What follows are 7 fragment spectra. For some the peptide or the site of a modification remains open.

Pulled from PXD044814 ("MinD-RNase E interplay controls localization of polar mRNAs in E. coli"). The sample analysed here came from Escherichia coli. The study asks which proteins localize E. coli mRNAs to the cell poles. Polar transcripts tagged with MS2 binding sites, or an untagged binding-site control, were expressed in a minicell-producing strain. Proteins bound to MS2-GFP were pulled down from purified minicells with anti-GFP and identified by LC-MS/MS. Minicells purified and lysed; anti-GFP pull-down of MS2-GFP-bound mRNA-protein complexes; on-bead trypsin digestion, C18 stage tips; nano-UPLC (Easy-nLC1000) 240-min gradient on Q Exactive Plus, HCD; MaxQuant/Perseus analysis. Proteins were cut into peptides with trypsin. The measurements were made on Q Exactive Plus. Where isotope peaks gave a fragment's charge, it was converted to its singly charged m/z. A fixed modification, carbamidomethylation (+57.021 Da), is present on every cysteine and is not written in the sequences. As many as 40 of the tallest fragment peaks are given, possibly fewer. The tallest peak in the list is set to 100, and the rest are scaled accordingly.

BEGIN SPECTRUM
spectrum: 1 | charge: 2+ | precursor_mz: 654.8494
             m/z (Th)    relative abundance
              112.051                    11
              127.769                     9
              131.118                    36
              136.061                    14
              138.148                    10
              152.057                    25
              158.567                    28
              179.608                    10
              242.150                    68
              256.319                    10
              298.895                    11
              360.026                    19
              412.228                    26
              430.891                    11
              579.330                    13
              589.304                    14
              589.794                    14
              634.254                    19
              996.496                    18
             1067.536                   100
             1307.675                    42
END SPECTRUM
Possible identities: {"LQADEVQLHQK": "fairly confident"}
Modifications: none
Backbone bonds with an ion: 3 of 10
Ion assignments:
y3	412.228
y8	996.496
y9	1067.536
b2	242.150
y10-H2O^2+	589.304
y10-NH3^2+	589.794

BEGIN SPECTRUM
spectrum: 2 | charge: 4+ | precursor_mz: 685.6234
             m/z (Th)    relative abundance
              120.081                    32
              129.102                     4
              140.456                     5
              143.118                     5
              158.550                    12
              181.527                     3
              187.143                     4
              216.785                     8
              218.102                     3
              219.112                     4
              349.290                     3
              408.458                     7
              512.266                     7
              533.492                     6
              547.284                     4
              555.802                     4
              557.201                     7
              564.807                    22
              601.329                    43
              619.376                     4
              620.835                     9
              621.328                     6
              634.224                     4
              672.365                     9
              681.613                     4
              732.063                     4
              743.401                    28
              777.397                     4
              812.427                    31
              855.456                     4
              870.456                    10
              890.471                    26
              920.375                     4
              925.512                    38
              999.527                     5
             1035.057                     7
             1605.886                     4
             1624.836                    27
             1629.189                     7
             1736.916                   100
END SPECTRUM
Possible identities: {"RRQALVEQMQPGSAALIFAAPEVTR": "fairly confident"}
Modifications: none
Backbone bonds with an ion: 7 of 24
Ion assignments:
y5	601.329
y6	672.365
y7	743.401
y8	890.471
b10^2+	620.835
b15^2+	812.427
b16	1736.916
b17^2+	925.512
int(FA)	219.112
immonium F	120.081

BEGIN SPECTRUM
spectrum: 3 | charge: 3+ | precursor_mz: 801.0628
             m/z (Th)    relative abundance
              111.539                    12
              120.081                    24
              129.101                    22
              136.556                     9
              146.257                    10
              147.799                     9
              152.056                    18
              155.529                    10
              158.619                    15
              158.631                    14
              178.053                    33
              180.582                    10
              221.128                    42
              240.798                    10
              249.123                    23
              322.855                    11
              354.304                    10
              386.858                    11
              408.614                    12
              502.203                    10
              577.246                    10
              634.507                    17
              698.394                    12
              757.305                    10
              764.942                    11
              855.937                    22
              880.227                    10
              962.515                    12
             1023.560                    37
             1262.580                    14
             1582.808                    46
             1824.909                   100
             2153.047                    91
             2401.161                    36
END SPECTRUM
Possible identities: {"FTDNVNQTQSDKPVENPGIAAR": "fairly confident"}
Modifications: none
Backbone bonds with an ion: 6 of 21
Ion assignments:
y7	698.394
y10	1023.560
y15	1582.808
y16^2+	855.937
y17	1824.909
y20	2153.047
b2	249.123
a2	221.128
prec	2401.161
immonium F	120.081

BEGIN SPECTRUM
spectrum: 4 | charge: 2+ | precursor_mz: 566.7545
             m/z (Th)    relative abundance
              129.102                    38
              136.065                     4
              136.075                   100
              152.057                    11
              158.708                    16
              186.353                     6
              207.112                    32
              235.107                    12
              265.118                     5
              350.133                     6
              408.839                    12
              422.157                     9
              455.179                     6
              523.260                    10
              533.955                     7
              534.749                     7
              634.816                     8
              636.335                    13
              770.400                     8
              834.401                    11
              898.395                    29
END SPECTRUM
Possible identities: {"YADM[Oxidation]LAM[Oxidation]SAK": "fairly confident"}
Modifications: oxidation on M4 and oxidation on M7
Backbone bonds with an ion: 3 of 9
Ion assignments:
y6	636.335
y8	898.395
b2	235.107
b3	350.133
y1-H2O	129.102
y8-CH4SO	834.401
a2	207.112
prec-CH4SO^2+	534.749
immonium Y	136.075

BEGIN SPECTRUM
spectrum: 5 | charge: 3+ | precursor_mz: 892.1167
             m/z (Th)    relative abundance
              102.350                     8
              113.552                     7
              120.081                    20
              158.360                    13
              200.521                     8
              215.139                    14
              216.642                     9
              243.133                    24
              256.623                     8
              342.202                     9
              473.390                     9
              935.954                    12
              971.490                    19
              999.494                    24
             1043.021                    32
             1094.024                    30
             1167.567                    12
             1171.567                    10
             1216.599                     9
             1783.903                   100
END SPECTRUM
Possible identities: {"EIVFTSGATESDNLAIKGAANFYQK": "tentative"}
Ion assignments:
y19^2+	999.494
y20^2+	1043.021
y23^2+	1216.599
b2	243.133
b3	342.202
a2	215.139
immonium F	120.081

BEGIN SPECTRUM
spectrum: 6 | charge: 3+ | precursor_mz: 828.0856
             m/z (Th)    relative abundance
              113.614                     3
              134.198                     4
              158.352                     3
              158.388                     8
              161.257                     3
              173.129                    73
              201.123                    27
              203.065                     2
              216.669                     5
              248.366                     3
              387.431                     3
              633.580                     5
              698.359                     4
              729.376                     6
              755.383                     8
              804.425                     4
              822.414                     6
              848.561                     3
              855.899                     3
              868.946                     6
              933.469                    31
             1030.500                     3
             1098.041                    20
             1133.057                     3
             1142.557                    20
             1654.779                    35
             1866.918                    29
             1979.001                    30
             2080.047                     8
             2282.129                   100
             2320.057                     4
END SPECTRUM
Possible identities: {"SLSDTLEEVLSSSGEKSKEELSK": "fairly confident"}
Modifications: none
Backbone bonds with an ion: 8 of 22
Ion assignments:
y13^2+	698.359
y15^2+	804.425
y16^2+	868.946
y17^2+	933.469
y18	1979.001
y19	2080.047
y20^2+	1098.041
y21	2282.129
b2	201.123
y21-NH3^2+	1133.057
a2	173.129
prec-NH3^3+	822.414
int(SD)	203.065

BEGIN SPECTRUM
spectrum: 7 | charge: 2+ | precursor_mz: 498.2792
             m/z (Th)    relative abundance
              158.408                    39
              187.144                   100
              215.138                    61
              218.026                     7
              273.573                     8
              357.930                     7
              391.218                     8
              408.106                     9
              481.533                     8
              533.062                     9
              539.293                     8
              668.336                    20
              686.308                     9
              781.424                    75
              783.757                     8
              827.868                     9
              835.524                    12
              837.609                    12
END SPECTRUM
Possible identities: {"TLIETGHPK": "fairly confident"}
Modifications: none
Backbone bonds with an ion: 3 of 8
Ion assignments:
y5	539.293
y6	668.336
y7	781.424
y7^2+	391.218
b2	215.138
a2	187.144